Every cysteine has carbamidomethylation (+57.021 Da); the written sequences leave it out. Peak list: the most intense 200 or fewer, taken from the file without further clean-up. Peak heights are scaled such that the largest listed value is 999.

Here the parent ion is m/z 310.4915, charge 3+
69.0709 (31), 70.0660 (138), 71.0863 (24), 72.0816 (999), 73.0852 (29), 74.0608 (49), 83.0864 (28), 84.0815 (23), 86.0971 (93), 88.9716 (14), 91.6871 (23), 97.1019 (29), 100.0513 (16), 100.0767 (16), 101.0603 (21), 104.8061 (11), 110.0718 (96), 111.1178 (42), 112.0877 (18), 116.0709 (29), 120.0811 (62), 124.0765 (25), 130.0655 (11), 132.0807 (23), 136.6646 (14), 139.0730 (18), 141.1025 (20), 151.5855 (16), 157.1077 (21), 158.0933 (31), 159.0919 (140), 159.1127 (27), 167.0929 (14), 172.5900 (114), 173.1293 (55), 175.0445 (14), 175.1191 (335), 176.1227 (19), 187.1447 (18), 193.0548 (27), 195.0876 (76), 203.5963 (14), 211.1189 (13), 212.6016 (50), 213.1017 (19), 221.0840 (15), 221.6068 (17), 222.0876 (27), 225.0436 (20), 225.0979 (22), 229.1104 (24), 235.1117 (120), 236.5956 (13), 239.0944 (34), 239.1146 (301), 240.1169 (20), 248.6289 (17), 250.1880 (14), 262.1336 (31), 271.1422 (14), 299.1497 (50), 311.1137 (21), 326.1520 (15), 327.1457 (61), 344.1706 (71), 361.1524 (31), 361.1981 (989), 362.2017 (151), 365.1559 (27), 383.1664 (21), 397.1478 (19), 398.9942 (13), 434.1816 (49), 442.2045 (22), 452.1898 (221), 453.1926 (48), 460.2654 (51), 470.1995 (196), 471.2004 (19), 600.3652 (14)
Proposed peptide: THSGSVWR
Probability: 0.98
Calculated mass: 928.4515 Da | Share of listed intensity explained: 71% | Taxon: Homo sapiens | Precursor neutral mass: 928.453 Da
Assigned peaks:
72.0816 Imm-V
73.0852 Imm-V iso1
74.0608 a1
110.0718 Imm-H
112.0877 Imm-R-NH3
157.1077 y1-H2O
158.0933 y1-NH3
159.0919 Imm-W
172.5900 y2-NH3^2
175.1191 y1
176.1227 y1 iso1
211.1189 a2
225.0979 HS internal
239.1146 b2
240.1169 b2 iso1
326.1520 b3
344.1706 y2-NH3
361.1981 y2
362.2017 y2 iso1
365.1559 b4-H2O
383.1664 b4
442.2045 a5
452.1898 b5-H2O
453.1926 b5-H2O iso1
460.2654 y3
470.1995 b5
471.2004 b5 iso1

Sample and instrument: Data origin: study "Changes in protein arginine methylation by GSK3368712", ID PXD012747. The sample material stems from Homo sapiens. Proteolysis was carried out with trypsin. The method of fragmentation was HCD.